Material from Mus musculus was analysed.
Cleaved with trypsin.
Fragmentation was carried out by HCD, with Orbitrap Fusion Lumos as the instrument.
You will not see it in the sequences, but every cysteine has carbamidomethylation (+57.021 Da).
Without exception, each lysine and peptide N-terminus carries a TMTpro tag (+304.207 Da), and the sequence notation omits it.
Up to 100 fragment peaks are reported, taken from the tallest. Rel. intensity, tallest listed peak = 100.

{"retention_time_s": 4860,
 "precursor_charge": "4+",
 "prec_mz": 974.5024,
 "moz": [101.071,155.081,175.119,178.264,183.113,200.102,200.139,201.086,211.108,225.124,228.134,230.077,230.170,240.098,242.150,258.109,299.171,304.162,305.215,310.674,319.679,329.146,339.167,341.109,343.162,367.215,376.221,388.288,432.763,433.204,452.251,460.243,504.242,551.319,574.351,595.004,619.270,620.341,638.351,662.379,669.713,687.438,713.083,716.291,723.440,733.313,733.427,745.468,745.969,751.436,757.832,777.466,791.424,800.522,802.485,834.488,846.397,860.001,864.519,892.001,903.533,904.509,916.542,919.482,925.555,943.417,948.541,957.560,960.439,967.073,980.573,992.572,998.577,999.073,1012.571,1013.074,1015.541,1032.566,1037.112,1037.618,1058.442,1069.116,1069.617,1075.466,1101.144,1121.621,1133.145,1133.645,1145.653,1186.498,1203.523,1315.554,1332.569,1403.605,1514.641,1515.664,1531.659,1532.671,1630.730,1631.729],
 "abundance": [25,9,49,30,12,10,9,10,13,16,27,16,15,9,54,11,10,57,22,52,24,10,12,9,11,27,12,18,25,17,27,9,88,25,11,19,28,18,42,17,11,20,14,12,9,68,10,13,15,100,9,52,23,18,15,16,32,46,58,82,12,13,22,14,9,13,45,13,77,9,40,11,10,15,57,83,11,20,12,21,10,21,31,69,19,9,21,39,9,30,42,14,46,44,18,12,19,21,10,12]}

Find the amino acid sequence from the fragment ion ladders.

Precursor: m/z 974.5024; charge: 4+; neutral mass: 3893.980 Da.

y series, read from the C-terminus, beginning at water plus a proton (19.018):
y1 175.119: +156.101 = R
y2 304.162: +129.043 = E
y3 433.204: +129.042 = E
y4 504.242: +71.038 = A
y5 619.270: +115.028 = D
y6 733.313: +114.043 = N
y7 846.397: +113.084 = L/I
y8 960.439: +114.042 = N
y9 1075.466: +115.027 = D
y10 1203.523: +128.057 = Q
y11 1332.569: +129.046 = E
y12 1403.605: +71.036 = A
y13 1531.659: +128.054 = Q
y14 1630.730: +99.071 = V
Difference between MH+ and the last y ion: 2264.26 = an unassigned stretch

Reading the b ions from the N-terminus, with a proton (1.007) as the start:
b1 452.251: +451.244 = M(+15.99) with the terminal +304.21
b2 551.319: +99.068 = V
b3 638.351: +87.032 = S
b4 751.436: +113.085 = L/I
b5 864.519: +113.083 = L/I
b6 992.572: +128.053 = Q
b7 1121.621: +129.049 = E

Given the precursor mass, the b ion at 1121.621 and the y ion at 1630.730 break bonds that are 1143.64 apart: an unassigned stretch

Combined: M[Oxidation]VSLLQE(1143.64 Da)VQAEQDNLNDAEER. These steps give only the mass of each gap. Mass does not tell L from I, so L stands for either.

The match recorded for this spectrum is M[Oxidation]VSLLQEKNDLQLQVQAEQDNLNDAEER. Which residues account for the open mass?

The gap of 1143.64 is K[TMTpro]NDLQLQ, calculated 1143.657.
Its calculated mass is 3893.993 Da, and the precursor gives 3893.980.

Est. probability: 90%
Fragment assignments:
751.44  b4
504.24  y4
1013.07  b12++ isotope
892.00  b10++
960.44  y8
1075.47  y9
733.31  y6
864.52  b5
1012.57  b12++
304.16  y2
242.15  int LQ
777.47  b8++
175.12  y1
1332.57  y11
948.54  b11++
1403.61  y12
1203.52  y10
638.35  b3
1133.65  b14++ isotope
846.40  y7
1069.62  b13++ isotope
1186.50  y10-NH3
619.27  y5
452.25  b1
228.13  int QV
551.32  b2
101.07  immonium Q
791.42  int EKND
305.22  cleaved tag
1532.67  y13 isotope
1069.12  b13++
1133.15  b14++
687.44  b4-CH4SO
1531.66  y13
800.52  b5-CH4SO
1514.64  y13-NH3
620.34  b3-H2O
662.38  int KND
433.20  y3
834.49  b9++
230.08  int ND
943.42  y8-NH3
716.29  y6-NH3
1631.73  y14 isotope
992.57  b6
574.35  b3-CH4SO
258.11  int QE
343.16  int NDL
1058.44  y9-NH3
733.43  b4-H2O
299.17  int VQA
329.15  int QAE
200.10  int QA
1630.73  y14
201.09  int AE
240.10  int QE-H2O
200.14  int QV-CO
1121.62  b7
723.44  a4